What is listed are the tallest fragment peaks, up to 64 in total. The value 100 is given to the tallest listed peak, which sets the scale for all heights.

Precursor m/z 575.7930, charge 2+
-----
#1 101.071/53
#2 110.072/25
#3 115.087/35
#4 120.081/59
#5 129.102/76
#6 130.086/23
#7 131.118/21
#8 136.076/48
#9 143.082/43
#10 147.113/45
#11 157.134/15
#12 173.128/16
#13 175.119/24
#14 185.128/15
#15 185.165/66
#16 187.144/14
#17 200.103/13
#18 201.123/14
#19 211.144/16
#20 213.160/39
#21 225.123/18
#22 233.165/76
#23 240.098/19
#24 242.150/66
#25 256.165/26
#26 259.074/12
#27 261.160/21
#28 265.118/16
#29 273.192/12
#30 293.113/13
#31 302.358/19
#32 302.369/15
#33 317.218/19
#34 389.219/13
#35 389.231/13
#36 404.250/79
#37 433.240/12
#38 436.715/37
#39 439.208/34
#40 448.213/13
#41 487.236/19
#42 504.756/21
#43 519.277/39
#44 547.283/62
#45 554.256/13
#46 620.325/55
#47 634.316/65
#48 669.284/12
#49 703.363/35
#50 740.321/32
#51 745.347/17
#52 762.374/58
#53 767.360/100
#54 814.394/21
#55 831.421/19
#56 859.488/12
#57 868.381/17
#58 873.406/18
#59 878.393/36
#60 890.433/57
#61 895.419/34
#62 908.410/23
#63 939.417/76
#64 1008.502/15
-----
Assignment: AALQM[+15.9949]TN[+0.9840]SGLK
Est. probability: 99%
Close rivals: nothing close
Error: +1.3 ppm
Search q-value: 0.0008
From protein: Succinate dehydrogenase flavoprotein subunit (sdhA, A0AAN5KTJ4)
Organism: Legionella pneumophila
Peak labels: 147.11 is y1 +K, 317.22 is y3 +GL, 404.25 is y4 +S, 519.28 is y5 +N[+0.9840], 620.33 is y6 +T, 767.36 is y7 +M[+15.9949], 895.42 is y8 +Q, 448.21 is y8²⁺, 1008.50 is y9 +L, 504.76 is y9²⁺, 143.08 is b2 +AA, 256.17 is b3 +L, 129.10 is y1-H2O, 130.09 is y1-NH3, 703.36 is y7-CH4SO, 831.42 is y8-CH4SO, 878.39 is y8-NH3, 439.21 is y8-H2O²⁺, 115.09 is a2, 101.07 is immonium Q

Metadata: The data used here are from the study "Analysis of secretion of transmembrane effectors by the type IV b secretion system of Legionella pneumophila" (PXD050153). This one is from Legionella pneumophila. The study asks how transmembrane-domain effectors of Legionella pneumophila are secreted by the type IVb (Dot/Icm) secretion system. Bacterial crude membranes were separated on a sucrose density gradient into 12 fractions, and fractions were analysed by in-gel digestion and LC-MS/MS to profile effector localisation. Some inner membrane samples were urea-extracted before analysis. The digest was prepared with trypsin. Acquisition: HCD on Q Exactive.